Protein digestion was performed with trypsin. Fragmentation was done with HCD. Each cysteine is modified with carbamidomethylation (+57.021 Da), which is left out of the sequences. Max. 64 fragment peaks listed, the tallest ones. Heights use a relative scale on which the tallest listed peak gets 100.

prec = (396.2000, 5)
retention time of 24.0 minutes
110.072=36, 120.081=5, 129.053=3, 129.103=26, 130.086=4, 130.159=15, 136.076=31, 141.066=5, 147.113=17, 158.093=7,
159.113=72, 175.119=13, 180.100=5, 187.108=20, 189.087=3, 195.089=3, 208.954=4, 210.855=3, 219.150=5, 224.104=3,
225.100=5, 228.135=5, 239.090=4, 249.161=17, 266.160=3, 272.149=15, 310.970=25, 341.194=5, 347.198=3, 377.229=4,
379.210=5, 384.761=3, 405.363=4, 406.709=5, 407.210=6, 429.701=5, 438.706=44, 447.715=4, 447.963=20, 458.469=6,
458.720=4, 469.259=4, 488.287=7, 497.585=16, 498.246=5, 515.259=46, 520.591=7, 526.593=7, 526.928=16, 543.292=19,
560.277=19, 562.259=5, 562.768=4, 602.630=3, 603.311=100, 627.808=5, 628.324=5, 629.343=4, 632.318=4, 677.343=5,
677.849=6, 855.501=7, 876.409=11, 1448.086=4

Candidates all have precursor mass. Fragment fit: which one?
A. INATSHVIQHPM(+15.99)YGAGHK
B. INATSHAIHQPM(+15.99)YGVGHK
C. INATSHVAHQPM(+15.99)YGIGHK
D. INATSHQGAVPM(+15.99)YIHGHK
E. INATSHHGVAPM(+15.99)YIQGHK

A

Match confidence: strong, 90%
Peak labels: immonium H at 110.072 | y1-H2O at 129.103 | y1-NH3 at 130.086 | immonium Y at 136.076 | y1 at 147.113 | b2 at 228.135 | y2-H2O at 266.160 | y3 at 341.194 | IQH internal at 379.210 | y8-CH4SO^2 at 406.709 | y8^2 at 438.706 | y5 at 469.259 | y13^3 at 497.585 | y14^3 at 526.593 | y15^3 at 560.277 | y11^2 at 627.808 | y6 at 632.318 | y12^2 at 677.343 | y12^2 iso1 at 677.849 | y8 at 876.409